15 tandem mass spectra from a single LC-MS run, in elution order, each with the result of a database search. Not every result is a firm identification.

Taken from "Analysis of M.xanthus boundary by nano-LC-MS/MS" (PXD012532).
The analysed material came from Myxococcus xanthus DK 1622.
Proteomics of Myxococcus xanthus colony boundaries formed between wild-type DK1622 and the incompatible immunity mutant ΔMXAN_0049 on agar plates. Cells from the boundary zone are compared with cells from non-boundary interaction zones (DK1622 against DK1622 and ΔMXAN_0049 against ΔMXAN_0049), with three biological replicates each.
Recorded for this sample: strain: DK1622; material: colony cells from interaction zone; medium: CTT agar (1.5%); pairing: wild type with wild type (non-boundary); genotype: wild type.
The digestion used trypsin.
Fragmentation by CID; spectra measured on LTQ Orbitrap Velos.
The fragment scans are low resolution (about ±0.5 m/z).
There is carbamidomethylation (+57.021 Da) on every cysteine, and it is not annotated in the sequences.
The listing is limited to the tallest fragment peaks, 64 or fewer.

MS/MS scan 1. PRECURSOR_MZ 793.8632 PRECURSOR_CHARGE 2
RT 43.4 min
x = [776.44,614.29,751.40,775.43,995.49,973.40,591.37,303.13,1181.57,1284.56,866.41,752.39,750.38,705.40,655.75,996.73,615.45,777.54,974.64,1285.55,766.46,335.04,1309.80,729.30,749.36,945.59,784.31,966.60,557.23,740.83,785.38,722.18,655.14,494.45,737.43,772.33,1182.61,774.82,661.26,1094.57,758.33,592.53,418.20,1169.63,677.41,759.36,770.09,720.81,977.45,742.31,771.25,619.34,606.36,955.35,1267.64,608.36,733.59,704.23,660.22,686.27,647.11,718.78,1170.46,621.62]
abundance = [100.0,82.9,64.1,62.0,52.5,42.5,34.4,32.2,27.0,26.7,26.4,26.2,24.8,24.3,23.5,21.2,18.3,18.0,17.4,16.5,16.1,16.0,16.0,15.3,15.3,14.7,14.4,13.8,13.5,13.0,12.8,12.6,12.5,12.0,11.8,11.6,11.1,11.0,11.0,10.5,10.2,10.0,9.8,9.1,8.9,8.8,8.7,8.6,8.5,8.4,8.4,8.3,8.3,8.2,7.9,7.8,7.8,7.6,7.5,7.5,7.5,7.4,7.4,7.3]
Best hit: NYGASVEDHPVDAGR 0.99
PTMs: none | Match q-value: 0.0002 | Measured neutral mass: 1585.712 Da
Interpreted peaks: y(3) 303.13; b(3) 335.04; y(4) 418.20; y(11)(2+) 591.37; y(6) 614.29; y(6)+i 615.45; b(7)-17 704.23; y(7) 751.40; y(7)+i 752.39; y(8) 866.41; b(9)-18 955.35; b(9) 973.40; y(9)-18 977.45; y(9) 995.49; y(10) 1094.57; b(11) 1169.63; b(11)+i 1170.46; y(11) 1181.57; y(11)+i 1182.61; b(12)-17 1267.64; b(12) 1284.56; b(12)+i 1285.55

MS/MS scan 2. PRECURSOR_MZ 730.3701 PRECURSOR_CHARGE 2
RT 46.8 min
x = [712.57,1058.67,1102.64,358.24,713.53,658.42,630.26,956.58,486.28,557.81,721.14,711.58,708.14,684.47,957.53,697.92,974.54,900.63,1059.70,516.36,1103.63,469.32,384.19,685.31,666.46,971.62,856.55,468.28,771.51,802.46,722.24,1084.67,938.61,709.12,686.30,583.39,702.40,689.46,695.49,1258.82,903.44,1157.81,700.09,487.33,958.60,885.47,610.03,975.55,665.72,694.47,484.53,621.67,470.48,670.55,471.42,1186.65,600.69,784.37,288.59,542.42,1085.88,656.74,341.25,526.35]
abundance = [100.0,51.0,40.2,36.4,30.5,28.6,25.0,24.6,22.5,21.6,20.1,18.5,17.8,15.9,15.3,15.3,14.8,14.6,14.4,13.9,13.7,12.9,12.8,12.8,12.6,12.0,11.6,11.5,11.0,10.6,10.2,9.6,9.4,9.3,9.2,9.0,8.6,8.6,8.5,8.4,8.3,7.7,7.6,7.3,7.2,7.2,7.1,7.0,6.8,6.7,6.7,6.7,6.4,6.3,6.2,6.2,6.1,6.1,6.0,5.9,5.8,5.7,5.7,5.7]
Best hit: NSTVSAELTAQPNK 0.99
PTMs: none | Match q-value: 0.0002 | Measured neutral mass: 1458.726 Da
Interpreted peaks: y(3)-17 341.25; y(3) 358.24; b(4)-18 384.19; y(4)-18 468.28; y(4)-17 469.32; y(4) 486.28; y(4)+i 487.33; b(6)-18 542.42; y(6) 658.42; b(7) 689.46; y(7) 771.51; b(8)-18 784.37; b(8) 802.46; b(9)-18 885.47; y(8) 900.63; b(9) 903.44; b(10)-18 956.58; y(9) 971.62; b(10) 974.54; b(10)+i 975.55; y(10) 1058.67; y(10)+i 1059.70; b(11)-18 1084.67; b(11) 1102.64; b(11)+i 1103.63; y(11) 1157.81; y(12) 1258.82

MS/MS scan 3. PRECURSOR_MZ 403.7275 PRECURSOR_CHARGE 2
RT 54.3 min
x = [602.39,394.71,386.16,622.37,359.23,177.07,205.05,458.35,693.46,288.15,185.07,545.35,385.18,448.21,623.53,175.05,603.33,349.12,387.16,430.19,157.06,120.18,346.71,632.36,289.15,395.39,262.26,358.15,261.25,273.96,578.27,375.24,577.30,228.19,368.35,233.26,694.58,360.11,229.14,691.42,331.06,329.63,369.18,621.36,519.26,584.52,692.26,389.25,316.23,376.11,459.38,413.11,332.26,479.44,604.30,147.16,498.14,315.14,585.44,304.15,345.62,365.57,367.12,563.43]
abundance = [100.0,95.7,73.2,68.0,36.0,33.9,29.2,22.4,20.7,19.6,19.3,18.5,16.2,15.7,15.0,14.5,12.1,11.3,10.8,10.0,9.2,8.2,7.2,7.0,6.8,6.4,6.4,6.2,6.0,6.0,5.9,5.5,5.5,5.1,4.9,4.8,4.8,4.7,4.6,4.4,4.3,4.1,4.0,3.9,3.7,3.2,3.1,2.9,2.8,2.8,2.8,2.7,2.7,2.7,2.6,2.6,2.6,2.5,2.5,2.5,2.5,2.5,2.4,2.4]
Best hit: GFGSVAIR 0.99
PTMs: none | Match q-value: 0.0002 | Measured neutral mass: 805.440 Da
Interpreted peaks: imm(F) 120.18; y(1)-18 157.06; y(1) 175.05; a(2) 177.07; b(2) 205.05; b(3) 262.26; y(2) 288.15; b(4)-18 331.06; b(4) 349.12; y(3) 359.23; y(3)+i 360.11; precursor-18(2+) 394.71; b(5)-18 430.19; b(5) 448.21; y(4) 458.35; y(4)+i 459.38; b(6) 519.26; y(5) 545.35; y(6) 602.39; y(6)+i 603.33; b(7) 632.36

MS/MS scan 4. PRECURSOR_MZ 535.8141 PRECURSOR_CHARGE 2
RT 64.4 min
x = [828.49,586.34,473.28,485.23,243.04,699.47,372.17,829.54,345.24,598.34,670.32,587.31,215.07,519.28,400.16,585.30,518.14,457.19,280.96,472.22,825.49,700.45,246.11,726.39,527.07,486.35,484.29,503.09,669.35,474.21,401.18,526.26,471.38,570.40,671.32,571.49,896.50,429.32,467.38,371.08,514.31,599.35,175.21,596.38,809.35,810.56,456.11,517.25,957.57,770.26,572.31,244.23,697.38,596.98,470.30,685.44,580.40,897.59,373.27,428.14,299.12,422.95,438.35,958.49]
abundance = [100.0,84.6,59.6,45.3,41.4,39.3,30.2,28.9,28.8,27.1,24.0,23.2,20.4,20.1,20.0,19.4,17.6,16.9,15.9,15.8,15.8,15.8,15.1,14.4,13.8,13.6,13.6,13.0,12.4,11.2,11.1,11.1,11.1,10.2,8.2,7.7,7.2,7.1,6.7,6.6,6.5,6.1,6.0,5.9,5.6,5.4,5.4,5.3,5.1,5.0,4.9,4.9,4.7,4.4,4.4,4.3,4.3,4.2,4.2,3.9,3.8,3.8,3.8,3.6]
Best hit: LEEILQVAR 0.99
PTMs: none | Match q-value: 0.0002 | Measured neutral mass: 1069.614 Da
Interpreted peaks: y(1) 175.21; a(2) 215.07; b(2) 243.04; y(2) 246.11; y(3) 345.24; b(3) 372.17; b(3)+i 373.27; b(4)-18 467.38; y(4) 473.28; y(4)+i 474.21; b(4) 485.23; b(4)+i 486.35; precursor-18(2+) 527.07; b(5)-18 580.40; y(5) 586.34; y(5)+i 587.31; b(5) 598.34; b(5)+i 599.35; y(6) 699.47; y(6)+i 700.45; b(6) 726.39; b(7) 825.49; y(7) 828.49; y(7)+i 829.54; b(8) 896.50; b(8)+i 897.59; y(8) 957.57; y(8)+i 958.49

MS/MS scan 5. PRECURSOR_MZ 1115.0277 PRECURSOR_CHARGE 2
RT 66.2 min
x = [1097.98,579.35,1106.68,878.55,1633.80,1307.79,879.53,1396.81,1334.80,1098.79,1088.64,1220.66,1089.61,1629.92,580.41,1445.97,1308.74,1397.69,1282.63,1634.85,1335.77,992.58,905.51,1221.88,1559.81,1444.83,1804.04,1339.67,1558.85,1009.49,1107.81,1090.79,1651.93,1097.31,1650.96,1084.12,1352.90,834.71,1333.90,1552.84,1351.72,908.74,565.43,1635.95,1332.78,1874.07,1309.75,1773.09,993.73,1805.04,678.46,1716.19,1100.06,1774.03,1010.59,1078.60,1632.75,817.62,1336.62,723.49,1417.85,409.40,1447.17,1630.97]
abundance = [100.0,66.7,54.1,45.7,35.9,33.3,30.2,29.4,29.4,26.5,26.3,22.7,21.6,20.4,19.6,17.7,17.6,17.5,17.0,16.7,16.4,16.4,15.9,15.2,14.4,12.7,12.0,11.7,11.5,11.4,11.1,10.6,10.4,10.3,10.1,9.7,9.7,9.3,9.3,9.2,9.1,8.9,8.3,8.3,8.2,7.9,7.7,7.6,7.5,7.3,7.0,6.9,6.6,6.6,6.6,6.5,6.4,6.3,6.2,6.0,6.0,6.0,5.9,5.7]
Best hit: QALTWANHSNPMPSDAVYAR 0.99
PTMs: none | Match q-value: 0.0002 | Measured neutral mass: 2228.041 Da
Interpreted peaks: y(3) 409.40; y(5) 579.35; y(5)+i 580.41; y(8) 878.55; y(8)+i 879.53; b(8)-17 905.51; y(16)(2+) 908.74; b(9)-17 or y(9)-17 992.58; y(9) or b(9) 1009.49; y(10)-18 1088.64; y(10) 1106.68; y(10)+i 1107.81; y(11) or b(11) 1220.66; y(12) 1307.79; y(12)+i 1308.74; b(12)-17 1334.80; b(12)-17+i 1335.77; b(12) 1351.72; b(12)+i 1352.90; y(13) 1444.83; y(14) 1558.85; y(15) 1629.92; y(15)+i 1630.97; b(15)-18 1632.75; b(15)-17 1633.80; b(15)-17+i 1634.85; b(15) 1650.96; b(15)+i 1651.93

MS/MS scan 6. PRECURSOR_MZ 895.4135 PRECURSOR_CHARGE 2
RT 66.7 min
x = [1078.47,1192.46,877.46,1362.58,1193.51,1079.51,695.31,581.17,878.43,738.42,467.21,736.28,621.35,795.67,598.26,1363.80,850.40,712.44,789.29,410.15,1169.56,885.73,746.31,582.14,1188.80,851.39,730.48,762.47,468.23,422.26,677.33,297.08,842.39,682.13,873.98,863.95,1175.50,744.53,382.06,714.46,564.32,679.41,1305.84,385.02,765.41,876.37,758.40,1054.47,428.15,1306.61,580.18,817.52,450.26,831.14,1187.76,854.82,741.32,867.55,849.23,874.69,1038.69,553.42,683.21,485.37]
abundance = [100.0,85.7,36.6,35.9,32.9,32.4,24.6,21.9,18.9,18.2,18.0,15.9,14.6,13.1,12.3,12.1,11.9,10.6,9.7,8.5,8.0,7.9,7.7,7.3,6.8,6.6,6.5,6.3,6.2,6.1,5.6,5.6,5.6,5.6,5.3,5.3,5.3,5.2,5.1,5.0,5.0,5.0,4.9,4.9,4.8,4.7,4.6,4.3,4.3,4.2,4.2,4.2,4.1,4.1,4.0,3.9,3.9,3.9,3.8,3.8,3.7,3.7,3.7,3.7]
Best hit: EANLGINPMNDGEM[+15.9949]IR 0.99
PTMs: oxidation on M14 | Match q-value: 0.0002 | Measured neutral mass: 1788.812 Da
Interpreted peaks: b(3)-18 297.08; b(4)-18 410.15; b(4) 428.15; b(5)-18 467.21; b(5) 485.37; y(4) 564.32; b(6)-17 581.17; b(6)-17+i 582.14; b(6) 598.26; y(5) 621.35; b(7)-17 695.31; b(7) 712.44; y(6) 736.28; y(13)(2+) 738.42; y(14)(2+) 795.67; y(7) 850.40; y(7)+i 851.39; b(10) 1054.47; y(9) 1078.47; y(9)+i 1079.51; b(11) 1169.56; y(10)-17 1175.50; y(10) 1192.46; y(10)+i 1193.51; y(12) 1362.58

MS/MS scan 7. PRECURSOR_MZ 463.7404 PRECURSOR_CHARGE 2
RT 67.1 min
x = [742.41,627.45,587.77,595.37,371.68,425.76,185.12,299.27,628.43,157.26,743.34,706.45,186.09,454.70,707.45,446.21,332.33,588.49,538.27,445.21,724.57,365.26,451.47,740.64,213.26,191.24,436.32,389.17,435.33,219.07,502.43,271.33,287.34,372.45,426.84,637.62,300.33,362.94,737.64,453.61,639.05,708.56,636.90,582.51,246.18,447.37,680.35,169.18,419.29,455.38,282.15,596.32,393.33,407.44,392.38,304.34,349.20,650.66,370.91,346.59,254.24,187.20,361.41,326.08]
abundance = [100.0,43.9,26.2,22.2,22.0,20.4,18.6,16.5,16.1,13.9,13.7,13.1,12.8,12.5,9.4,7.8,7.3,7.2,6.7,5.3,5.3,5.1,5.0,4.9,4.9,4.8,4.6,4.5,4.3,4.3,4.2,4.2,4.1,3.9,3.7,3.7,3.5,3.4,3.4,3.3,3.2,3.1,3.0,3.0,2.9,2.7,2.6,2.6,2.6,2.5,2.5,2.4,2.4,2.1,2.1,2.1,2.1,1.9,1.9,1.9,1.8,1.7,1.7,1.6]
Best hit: AIFGSFER 0.99
PTMs: none | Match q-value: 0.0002 | Measured neutral mass: 925.466 Da
Interpreted peaks: a(2) or y(1)-18 157.26; b(2) 185.12; b(3) 332.33; y(6)(2+) 371.68; b(4) 389.17; y(3) 451.47; precursor-18(2+) 454.70; y(4) 538.27; y(5) 595.37; y(5)+i 596.32; y(6) 742.41; y(6)+i 743.34

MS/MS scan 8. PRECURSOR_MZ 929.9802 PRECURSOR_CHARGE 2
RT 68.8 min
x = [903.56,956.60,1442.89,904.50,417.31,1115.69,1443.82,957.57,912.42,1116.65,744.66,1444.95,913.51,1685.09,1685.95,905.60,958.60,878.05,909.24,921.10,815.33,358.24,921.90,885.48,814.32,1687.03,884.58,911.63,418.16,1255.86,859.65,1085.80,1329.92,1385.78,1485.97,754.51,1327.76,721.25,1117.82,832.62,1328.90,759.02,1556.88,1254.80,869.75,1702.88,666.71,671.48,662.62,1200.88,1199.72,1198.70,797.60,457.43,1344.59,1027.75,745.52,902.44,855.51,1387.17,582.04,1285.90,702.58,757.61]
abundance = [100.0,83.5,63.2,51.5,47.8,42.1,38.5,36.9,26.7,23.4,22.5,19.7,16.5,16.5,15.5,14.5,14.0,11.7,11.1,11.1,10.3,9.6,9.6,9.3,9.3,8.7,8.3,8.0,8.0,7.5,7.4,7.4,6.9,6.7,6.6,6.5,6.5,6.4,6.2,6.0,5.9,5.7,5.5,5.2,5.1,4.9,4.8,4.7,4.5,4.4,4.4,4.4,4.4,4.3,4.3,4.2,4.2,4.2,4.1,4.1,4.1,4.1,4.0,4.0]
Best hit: MLIVMRPDATAQDIER 0.99
PTMs: none | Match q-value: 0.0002 | Measured neutral mass: 1857.946 Da
Interpreted peaks: b(3) 358.24; y(3) 417.31; y(3)+i 418.16; b(4) 457.43; b(6) 744.66; b(6)+i 745.52; y(7) 832.62; y(8)-18 885.48; y(8) 903.56; y(8)+i 904.50; precursor-18(2+) 921.10; b(8) 956.60; b(8)+i 957.57; b(9) 1027.75; y(10) 1115.69; y(10)+i 1116.65; b(11) 1199.72; y(11)-17 1254.80; b(12) 1327.76; b(12)+i 1328.90; y(12)-17 1385.78; b(13) 1442.89; b(13)+i 1443.82; b(15) 1685.09; b(15)+i 1685.95

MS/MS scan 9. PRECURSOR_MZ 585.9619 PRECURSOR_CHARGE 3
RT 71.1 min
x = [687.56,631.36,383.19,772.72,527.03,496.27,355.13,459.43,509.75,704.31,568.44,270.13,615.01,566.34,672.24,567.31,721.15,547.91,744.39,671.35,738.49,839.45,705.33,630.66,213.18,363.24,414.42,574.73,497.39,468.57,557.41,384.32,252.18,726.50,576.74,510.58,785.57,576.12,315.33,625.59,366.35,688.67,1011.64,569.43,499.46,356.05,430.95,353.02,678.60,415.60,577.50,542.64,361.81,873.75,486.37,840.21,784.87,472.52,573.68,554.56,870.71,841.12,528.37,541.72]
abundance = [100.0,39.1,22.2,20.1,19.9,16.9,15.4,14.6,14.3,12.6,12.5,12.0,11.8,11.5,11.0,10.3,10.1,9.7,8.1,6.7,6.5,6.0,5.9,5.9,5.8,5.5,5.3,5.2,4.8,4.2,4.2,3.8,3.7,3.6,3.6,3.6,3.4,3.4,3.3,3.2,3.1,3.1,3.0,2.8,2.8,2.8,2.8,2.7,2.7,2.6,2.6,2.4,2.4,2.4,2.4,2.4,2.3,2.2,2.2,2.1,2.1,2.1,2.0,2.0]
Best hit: DPGLIELTGRPEDMGR 0.99
PTMs: none | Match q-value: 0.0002 | Measured neutral mass: 1754.864 Da
Interpreted peaks: b(2) 213.18; b(3)-18 252.18; b(3) 270.13; a(4) 355.13; y(3) 363.24; b(4) 383.19; b(4)+i 384.32; y(8)(2+) 459.43; b(5) 496.27; b(5)+i 497.39; y(9)(2+) 509.75; b(10)(2+) 527.03; y(15)(3+) 547.91; y(10)(2+) or b(11)-18(2+) 566.34; y(12)(2+) 687.56; y(6) 704.31; y(6)+i 705.33; b(7) 738.49; y(14)(2+) 772.72; b(8) 839.45

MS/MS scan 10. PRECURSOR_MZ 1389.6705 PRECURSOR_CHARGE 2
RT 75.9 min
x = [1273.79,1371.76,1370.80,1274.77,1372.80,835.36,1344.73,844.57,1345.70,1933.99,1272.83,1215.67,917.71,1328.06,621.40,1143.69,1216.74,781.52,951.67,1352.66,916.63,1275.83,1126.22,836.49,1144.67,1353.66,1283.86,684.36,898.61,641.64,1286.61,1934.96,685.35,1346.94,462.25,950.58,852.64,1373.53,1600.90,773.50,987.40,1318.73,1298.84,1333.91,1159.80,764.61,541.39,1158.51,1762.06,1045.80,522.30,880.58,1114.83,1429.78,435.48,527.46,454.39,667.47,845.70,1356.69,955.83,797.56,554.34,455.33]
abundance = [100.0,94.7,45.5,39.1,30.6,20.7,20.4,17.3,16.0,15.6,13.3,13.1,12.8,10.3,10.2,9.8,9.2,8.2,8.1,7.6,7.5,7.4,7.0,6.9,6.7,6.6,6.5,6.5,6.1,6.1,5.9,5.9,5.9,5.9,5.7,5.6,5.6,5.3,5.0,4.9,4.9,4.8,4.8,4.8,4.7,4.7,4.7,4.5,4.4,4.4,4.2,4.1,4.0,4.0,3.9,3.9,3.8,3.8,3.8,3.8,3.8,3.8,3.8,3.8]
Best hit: LHFEPAGNNAQGLAAAAQGDAPVDMVGR isolated at M+1 0.55 or LHFEPAGNDAQGLAAAAQGDAPVDMVGR 0.05
Measured neutral mass: 2777.326 Da (M+1 peak)
Interpreted peaks (best match): y(4) 462.25; b(4) 527.46; a(6) 667.47; y(7) 773.50; y(8) 844.57; y(8)+i 845.70; y(24)(2+) 1126.22; y(12) 1215.67; y(12)+i 1216.74; b(26)(2+) 1273.79; y(13) 1286.61; b(18) 1762.06; b(20) 1933.99; b(20)+i 1934.96

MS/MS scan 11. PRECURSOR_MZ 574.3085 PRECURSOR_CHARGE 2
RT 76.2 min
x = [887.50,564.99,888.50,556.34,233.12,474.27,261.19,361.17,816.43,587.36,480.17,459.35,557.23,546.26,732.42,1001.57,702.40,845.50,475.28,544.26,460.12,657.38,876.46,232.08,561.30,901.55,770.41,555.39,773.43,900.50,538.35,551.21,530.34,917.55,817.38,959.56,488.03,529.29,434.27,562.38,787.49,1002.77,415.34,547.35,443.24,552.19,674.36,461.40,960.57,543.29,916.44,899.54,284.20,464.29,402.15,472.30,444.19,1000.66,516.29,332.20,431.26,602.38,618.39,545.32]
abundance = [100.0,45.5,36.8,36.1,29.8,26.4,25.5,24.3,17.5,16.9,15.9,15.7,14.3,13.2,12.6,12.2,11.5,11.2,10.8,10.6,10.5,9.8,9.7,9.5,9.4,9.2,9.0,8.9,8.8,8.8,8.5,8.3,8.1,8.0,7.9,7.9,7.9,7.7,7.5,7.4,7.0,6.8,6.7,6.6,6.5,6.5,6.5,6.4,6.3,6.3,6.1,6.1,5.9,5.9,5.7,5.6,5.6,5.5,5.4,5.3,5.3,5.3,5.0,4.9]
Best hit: FLANDLLEGR 0.99
PTMs: none | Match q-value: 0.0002 | Measured neutral mass: 1146.602 Da
Interpreted peaks: y(2) 232.08; a(2) 233.12; b(2) 261.19; b(3) 332.20; y(3) 361.17; y(4) 474.27; y(4)+i 475.28; b(5)-18 543.29; b(5)-17 544.26; b(5)-17+i 545.32; b(5) 561.30; precursor-18(2+) 564.99; y(5) 587.36; b(6)-17 657.38; b(6) 674.36; y(6) 702.40; b(7)-17 770.41; b(7) 787.49; y(7) 816.43; y(7)+i 817.38; y(8) 887.50; y(8)+i 888.50; b(8)-17 899.54; b(8) 916.44; y(9) 1000.66

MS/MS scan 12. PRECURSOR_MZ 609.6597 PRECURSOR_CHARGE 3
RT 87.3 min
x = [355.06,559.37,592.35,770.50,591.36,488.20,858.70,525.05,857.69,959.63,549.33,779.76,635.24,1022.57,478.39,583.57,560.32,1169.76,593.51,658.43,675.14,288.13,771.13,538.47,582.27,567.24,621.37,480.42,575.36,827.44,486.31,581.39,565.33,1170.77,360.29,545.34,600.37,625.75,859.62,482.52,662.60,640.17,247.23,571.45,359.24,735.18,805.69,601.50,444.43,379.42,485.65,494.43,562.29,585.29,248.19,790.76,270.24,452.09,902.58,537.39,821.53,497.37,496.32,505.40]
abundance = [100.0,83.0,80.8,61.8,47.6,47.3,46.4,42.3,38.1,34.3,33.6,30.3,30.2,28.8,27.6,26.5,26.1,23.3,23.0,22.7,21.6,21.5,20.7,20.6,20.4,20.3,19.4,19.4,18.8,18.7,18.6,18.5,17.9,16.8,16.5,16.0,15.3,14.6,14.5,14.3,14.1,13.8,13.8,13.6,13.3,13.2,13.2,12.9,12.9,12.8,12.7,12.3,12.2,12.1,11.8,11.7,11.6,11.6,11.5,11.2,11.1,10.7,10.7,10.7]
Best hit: LGVPDPVEGTGFVAEAIR 0.99
PTMs: none | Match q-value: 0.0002 | Measured neutral mass: 1825.957 Da
Interpreted peaks: b(3) 270.24; y(2) 288.13; y(3) 359.24; y(4) 488.20; y(5) 559.37; y(5)+i 560.32; y(11)(2+) 575.36; b(12)(2+) 585.29; b(13)(2+) 635.24; y(6) 658.43; b(15)(2+) 735.18; b(16)(2+) 770.50; y(15)(2+) 779.76; y(7) 805.69; y(17)(2+) 857.69; b(11) 1022.57; b(12) 1169.76; b(12)+i 1170.77

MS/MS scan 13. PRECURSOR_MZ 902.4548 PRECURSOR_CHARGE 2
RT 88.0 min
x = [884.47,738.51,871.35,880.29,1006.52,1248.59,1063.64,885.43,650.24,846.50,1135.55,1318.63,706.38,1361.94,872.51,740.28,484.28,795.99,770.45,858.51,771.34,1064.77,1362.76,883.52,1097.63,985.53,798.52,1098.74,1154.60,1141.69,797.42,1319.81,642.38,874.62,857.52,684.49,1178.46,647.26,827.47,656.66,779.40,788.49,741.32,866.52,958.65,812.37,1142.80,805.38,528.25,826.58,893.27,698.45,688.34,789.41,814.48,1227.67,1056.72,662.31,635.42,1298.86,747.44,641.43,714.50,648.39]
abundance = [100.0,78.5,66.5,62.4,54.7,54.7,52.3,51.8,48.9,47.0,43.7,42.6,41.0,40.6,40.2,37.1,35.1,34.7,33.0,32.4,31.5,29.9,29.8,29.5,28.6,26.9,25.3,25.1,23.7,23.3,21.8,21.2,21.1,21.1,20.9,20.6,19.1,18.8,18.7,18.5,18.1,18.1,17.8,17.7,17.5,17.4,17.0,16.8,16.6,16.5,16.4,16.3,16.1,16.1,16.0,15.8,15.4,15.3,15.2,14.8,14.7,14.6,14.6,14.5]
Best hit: EIAEILECPVGTVMSR 0.90
PTMs: only the fixed ones | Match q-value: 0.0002 | Measured neutral mass: 1802.895 Da
Interpreted peaks: a(5) 528.25; a(6) 641.43; y(6) 650.24; a(7) 770.45; b(7) 798.52; y(8) 846.50; y(9) 1006.52; y(10) 1135.55; b(10) 1154.60; y(11) 1248.59

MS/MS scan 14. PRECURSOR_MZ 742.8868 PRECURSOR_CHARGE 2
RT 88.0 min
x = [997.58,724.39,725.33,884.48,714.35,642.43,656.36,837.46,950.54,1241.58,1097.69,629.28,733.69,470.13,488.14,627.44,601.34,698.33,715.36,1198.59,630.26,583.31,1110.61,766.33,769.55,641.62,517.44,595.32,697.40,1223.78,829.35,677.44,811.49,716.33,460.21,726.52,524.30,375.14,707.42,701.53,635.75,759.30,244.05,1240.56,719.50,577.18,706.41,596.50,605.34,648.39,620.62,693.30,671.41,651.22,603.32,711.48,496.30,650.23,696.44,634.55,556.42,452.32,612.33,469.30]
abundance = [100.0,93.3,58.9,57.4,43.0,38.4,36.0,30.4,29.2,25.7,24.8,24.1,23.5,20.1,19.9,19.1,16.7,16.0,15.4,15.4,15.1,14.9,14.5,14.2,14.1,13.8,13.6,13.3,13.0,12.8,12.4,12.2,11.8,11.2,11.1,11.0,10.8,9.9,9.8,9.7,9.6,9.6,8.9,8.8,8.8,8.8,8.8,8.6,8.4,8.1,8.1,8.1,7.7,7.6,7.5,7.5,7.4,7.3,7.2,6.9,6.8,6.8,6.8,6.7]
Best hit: SEDGVLDLPLAMPK 0.99
PTMs: none | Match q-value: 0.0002 | Measured neutral mass: 1483.759 Da
Interpreted peaks: y(2) 244.05; y(3) 375.14; a(5) 460.21; b(5)-18 470.13; b(5) 488.14; b(6)-18 583.31; b(6) 601.34; y(6) 656.36; b(7)-18 698.33; y(7) 769.55; b(8) 829.35; y(8) 884.48; y(9) 997.58; b(11) 1110.61; b(12) 1241.58

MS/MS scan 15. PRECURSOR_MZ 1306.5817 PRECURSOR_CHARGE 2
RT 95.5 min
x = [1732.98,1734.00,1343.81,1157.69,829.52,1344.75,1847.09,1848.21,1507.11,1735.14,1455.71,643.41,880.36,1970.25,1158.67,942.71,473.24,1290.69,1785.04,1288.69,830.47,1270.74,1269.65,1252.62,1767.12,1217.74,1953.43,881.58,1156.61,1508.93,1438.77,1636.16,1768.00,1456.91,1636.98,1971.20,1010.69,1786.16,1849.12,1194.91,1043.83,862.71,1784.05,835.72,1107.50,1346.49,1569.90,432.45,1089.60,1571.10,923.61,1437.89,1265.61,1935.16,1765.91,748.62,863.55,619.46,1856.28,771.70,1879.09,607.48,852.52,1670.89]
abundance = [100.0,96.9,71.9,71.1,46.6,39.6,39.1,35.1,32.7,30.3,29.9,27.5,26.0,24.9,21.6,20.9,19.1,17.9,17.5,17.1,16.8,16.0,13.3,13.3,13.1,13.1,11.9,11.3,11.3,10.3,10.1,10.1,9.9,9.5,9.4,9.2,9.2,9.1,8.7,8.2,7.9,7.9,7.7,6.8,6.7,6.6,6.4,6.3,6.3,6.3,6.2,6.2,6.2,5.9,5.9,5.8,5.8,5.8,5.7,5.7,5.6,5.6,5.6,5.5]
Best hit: IDFTCENPEYWNTLWAVDPNK 0.90
PTMs: only the fixed ones | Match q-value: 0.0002 | Measured neutral mass: 2611.149 Da
Interpreted peaks: y(4) 473.24; b(5)-18 619.46; y(6) 643.41; b(6)-18 748.62; y(7) 829.52; y(7)+i 830.47; a(7) 852.52; b(7)-18 862.71; b(7) 880.36; y(8) 942.71; y(9) 1043.83; b(9)-17 1089.60; y(10) 1157.69; y(10)+i 1158.67; b(10)-17 1252.62; b(10) 1269.65; y(11) 1343.81; y(11)+i 1344.75; b(11)-18 1437.89; b(11)-17 1438.77; b(11) 1455.71; b(11)+i 1456.91; y(12) 1507.11; b(12) 1569.90; b(12)+i 1571.10; y(13) 1636.16; y(13)+i 1636.98; b(13) 1670.89; y(14) 1732.98; y(14)+i 1734.00; b(14)-18 1765.91; b(14) 1784.05; y(15) 1847.09; y(15)+i 1848.21